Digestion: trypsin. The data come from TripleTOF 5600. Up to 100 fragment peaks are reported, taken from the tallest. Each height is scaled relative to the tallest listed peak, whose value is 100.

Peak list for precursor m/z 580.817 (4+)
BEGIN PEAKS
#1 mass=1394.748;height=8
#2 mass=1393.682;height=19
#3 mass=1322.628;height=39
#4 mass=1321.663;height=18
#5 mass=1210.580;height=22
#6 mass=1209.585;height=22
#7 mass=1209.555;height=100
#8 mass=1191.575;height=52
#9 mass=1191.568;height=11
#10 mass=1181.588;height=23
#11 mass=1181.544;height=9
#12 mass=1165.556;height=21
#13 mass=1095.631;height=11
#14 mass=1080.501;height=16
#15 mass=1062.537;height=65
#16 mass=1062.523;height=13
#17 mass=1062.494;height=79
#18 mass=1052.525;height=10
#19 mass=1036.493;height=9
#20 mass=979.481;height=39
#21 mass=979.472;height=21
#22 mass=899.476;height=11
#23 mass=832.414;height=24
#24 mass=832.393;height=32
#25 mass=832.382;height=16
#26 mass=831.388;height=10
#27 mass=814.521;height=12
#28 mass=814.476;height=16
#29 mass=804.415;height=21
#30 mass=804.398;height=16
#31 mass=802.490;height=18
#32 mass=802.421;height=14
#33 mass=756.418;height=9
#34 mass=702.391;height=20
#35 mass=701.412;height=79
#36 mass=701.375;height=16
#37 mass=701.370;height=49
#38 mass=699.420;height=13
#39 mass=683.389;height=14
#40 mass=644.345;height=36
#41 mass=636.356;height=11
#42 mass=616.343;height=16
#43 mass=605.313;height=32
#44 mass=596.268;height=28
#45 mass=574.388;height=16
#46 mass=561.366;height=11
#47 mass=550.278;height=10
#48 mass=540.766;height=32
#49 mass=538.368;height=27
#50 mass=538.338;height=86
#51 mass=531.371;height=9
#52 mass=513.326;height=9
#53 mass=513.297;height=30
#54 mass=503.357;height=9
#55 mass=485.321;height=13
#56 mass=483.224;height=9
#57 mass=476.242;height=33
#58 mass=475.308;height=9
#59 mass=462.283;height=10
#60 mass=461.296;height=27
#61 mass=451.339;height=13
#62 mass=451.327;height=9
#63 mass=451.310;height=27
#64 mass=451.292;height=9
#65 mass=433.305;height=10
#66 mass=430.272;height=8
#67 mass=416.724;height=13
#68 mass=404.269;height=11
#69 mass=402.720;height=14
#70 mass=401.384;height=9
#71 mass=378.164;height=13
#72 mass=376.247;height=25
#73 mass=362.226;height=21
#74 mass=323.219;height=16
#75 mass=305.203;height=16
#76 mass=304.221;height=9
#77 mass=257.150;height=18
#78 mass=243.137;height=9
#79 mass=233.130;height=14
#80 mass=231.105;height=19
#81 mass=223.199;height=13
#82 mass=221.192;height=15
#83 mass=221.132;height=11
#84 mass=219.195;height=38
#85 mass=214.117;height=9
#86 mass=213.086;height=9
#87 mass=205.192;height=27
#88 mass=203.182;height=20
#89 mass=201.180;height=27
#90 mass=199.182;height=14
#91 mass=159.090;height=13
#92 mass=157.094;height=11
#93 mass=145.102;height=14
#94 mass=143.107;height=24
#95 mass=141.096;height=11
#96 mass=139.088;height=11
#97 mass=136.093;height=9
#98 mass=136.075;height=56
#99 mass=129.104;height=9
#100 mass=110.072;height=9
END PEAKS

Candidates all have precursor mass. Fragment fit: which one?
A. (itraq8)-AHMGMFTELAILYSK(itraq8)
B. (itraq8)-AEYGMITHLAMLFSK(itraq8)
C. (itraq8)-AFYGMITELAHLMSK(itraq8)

Choice A ((itraq8)-AHMGMFTELAILYSK(itraq8)). Matched b and y ion counts: 11 for A, 2 for B and 3 for C.

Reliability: 99%
Labelled peaks: y1 451.310, y2 538.338, y3 701.412, y4 814.476, b1 376.247, b2 513.297, b3 644.345, b4 701.370, b5 832.414, b6 979.481, b7 1080.501, b7^2 540.766, b8 1209.555, b9 1322.628, b10 1393.682, y1-18 433.305, y3-18 683.389, b7-18 1062.523, b8-18 1191.568, b8-18^2 596.268, a2 485.321, a3 616.343, a5 804.415, a7 1052.525, FTE internal 378.164, imm(H) 110.072, imm(Y) 136.075